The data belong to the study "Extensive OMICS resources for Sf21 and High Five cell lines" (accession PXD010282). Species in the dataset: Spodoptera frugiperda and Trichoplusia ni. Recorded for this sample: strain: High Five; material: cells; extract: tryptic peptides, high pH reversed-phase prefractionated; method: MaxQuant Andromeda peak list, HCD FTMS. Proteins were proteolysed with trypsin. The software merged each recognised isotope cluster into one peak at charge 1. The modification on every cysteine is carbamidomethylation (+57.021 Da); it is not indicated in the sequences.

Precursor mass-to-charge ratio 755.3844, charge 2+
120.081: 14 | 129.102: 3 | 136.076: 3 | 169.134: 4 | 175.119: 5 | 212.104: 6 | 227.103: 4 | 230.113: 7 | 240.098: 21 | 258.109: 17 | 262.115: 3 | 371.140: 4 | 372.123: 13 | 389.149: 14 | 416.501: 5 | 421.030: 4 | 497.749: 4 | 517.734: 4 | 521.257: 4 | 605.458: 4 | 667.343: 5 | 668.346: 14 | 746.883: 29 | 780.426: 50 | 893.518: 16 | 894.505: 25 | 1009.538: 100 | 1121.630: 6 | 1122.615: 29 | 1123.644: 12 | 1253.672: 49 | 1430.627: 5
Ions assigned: 175.119 y1; 667.343 y5; 780.426 y6; 893.518 y7; 1121.630 y9; 258.109 b2; 389.149 b3; 240.098 b2-H2O; 371.140 b3-H2O; 372.123 b3-NH3; 230.113 a2; 136.076 imm(Y)
Top candidate: QEMIDIIETVYR
ID confidence: 0.99
Monoisotopic mass: 1508.7545 Da
Matched intensity: 34%
Backbone bonds with an ion: 6 of 11
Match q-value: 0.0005
Protein match: Thioredoxin-like protein (LOC118271109, M4JSD8)
Protein positions: 110-121
Taxon: Spodoptera frugiperda
Observed mass: 1508.754 Da
Residues the ladder does not order: Q1-E2, I4-D5, E8-Y11